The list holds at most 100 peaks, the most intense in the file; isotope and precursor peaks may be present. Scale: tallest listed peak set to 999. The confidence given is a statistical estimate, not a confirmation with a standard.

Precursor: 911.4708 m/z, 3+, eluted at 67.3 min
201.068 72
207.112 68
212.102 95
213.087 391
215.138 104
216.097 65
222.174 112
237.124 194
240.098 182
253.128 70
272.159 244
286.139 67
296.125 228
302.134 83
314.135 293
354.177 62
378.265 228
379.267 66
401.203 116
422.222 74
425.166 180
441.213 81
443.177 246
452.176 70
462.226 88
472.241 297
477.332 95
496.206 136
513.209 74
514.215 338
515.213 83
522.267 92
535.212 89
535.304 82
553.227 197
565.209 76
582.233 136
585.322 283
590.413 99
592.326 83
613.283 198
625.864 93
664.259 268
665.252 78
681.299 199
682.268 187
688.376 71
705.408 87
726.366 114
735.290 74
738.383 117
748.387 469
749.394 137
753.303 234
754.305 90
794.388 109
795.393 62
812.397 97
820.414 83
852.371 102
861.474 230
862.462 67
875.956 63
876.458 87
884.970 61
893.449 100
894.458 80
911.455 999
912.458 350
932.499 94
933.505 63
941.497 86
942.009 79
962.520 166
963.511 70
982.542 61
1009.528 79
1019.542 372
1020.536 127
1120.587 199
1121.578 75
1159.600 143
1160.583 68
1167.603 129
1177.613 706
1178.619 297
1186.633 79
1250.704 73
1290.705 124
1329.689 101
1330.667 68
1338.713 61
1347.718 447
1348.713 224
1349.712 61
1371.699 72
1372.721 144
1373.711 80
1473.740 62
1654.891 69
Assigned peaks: 462.226 = y4; 738.383 = y6 +YI; 1009.528 = y9 +GTL; 1167.603 = y11 +GT; 875.956 = y16(2+); 932.499 = y17(2+) +L; 354.177 = b3 +QQP; 240.098 = b2-NH3; 452.176 = b4-NH3; 553.227 = b5-NH3; 682.268 = b6-NH3; 753.303 = b7-NH3; 852.371 = b8-NH3; 754.305 = b7-NH3 isotope; 876.458 = y16(2+) isotope
Shortlist:
#1 QQPDTEAVLNGK[GG]GLGTGTLYIAESR, probability 0.90
Mass error: +4.7 ppm; Intensity explained: 12%; Order not fixed by the main ion series: Q1-P3, D4-V8, N10-L14, G15-T16, G17-L19, Y20-I21, A22-R25

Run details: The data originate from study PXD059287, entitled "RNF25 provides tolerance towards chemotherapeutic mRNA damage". The sample was obtained from Homo sapiens. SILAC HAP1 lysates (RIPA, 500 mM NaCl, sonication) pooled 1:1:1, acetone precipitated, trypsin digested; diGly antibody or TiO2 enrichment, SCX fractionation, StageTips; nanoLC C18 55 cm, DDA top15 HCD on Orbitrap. Experimental condition: strain: HAP1; material: cells; dose: 5 µM; time: 4 hours; extract: diGly (ubiquitin remnant) peptide enrichment. The sample was digested using trypsin. Run on Q Exactive Plus, fragmented with HCD.